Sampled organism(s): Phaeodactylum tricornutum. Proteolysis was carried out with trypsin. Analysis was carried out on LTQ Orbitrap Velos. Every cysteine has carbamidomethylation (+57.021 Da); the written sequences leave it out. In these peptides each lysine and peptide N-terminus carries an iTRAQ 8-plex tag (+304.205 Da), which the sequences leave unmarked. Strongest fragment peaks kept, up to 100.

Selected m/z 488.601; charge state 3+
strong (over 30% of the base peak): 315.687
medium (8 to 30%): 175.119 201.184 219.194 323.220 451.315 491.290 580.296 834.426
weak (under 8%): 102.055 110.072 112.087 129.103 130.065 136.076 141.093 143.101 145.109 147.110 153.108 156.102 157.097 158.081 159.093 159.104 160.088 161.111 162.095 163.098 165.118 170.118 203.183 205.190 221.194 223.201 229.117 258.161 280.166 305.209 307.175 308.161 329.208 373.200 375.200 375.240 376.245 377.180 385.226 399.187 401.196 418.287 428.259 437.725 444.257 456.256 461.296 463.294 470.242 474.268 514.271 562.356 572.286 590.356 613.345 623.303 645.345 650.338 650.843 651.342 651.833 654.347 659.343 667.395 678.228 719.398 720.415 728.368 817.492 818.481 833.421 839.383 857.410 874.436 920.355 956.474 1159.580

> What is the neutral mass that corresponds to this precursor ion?
Neutral mass: 1462.781 Da; formula: (m/z − 1.00728) × 3.

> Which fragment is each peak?
175.119: y1 +R | 375.200: y3 +AE | 315.687: y5++ +VR | 373.200: y6++ +D | 874.436: y7 +E | 437.725: y7++ | 491.290: b1 +W | 590.356: b2 +V | 719.398: b3 +E | 834.426: b4 +D | 645.345: b8++ | 514.271: y4-NH3 | 613.345: y5-NH3 | 307.175: y5-NH3++ | 728.368: y6-NH3 | 857.410: y7-NH3 | 956.474: y8-NH3 | 463.294: a1 | 562.356: a2 | 229.117: internal-VE | 456.256: internal-VRAE | 102.055: E immonium | 112.087: R-NH3 immonium | 159.093: W immonium

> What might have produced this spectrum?
WVEDVRAER (confident, 99%)

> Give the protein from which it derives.
Uncharacterized protein (PTTT1_LOCUS41181, A0A8J9SFN4), residues 127 to 135.

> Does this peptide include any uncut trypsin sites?
The chain stayed uncut after R6, which makes 1.

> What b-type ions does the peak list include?
b1, b2, b3, b4 and b8.